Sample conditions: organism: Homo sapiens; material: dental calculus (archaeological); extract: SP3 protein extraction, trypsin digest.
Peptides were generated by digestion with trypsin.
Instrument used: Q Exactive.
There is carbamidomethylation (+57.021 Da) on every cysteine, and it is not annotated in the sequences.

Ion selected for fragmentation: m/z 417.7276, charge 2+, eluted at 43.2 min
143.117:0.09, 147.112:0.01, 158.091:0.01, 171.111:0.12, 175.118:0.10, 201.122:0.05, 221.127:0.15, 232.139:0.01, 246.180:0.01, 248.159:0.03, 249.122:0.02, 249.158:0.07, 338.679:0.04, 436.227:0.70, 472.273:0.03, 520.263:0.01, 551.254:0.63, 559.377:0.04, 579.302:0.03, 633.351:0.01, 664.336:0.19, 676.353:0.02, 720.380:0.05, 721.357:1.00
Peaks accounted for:
721.357	y7
436.227	y4
551.254	y5
664.336	y6
171.111	b2
175.118	y1
143.117	a2
232.139	y2
158.091	y1-NH3
What it could be: {"LGLN[Deamidated]GFGR": 0.50, "IGIN[Deamidated]GFGR": 0.50}